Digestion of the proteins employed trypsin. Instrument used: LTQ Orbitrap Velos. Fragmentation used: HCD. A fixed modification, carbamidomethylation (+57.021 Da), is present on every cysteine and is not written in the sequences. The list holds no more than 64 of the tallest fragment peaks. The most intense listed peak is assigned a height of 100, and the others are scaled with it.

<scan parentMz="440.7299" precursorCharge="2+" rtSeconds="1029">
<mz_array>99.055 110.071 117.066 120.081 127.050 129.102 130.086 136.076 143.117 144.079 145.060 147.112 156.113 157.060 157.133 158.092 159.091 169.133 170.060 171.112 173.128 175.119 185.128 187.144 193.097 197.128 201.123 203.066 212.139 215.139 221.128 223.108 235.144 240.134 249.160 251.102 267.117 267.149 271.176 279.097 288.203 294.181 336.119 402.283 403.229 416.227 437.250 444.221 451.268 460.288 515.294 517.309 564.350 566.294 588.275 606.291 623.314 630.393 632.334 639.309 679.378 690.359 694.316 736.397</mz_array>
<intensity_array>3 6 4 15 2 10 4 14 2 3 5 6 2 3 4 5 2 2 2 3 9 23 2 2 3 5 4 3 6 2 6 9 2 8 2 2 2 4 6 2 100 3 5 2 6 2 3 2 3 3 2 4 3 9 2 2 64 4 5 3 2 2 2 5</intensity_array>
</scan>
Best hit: KEGYDLR, probability 0.99
Modified residues: none | Elemental formula: C38H61N11O13 | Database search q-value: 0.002 | Precursor neutral mass: 879.445 Da
Labelled peaks: imm Y (136.08); y1-NH3 (158.09); y1 (175.12); b2-H2O (240.13); YD-CO internal (251.10); y2-NH3 (271.18); YD internal (279.10); y2 (288.20); GYD internal (336.12); y3 (403.23); y4 (566.29); y5-NH3 (606.29); y5 (623.31)